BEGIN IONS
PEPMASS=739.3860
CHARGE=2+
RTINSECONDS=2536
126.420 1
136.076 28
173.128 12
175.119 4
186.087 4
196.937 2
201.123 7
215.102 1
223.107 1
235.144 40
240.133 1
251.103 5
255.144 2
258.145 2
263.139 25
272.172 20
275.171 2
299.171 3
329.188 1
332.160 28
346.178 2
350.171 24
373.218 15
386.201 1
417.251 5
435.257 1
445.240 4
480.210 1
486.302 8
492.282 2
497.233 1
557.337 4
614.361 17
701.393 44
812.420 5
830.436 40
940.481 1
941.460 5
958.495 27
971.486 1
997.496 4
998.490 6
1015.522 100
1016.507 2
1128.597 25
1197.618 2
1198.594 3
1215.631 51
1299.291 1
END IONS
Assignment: VYSLGQESGALTPR
Match confidence: 0.99
Elemental formula: C64H104N18O22 | Calculated mass: 1476.7573 Da | Mass error: +0.1 ppm | Explained intensity: 96% | Backbone bonds with an ion: 12 of 13 | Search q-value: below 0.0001 | Species: Sordaria macrospora | Order not shown by the fragments: V1-Y2
Fragment matches:
175.119 y1
272.172 y2
373.218 y3
486.302 y4
557.337 y5
614.361 y6
701.393 y7
830.436 y8
958.495 y9
1015.522 y10
1128.597 y11
1215.631 y12
263.139 b2
350.171 b3
255.144 y2-NH3
812.420 y8-H2O
940.481 y9-H2O
941.460 y9-NH3
997.496 y10-H2O
998.490 y10-NH3
1197.618 y12-H2O
1198.594 y12-NH3
332.160 b3-H2O
445.240 b4-H2O
235.144 a2
173.128 internal-SL-CO
186.087 internal-GQ
201.123 internal-SL
223.107 internal-YS-CO
240.133 internal-SLG-H2O
251.103 internal-YS
258.145 internal-SLG
299.171 internal-LGQ
386.201 internal-SLGQ
136.076 imm. Y

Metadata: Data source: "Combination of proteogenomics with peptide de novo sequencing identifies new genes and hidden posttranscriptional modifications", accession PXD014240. The specimen is from Sordaria macrospora. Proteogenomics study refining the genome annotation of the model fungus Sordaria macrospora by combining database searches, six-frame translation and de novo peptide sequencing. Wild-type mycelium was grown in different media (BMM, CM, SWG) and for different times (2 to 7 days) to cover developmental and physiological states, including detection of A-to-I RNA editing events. The protease here was trypsin.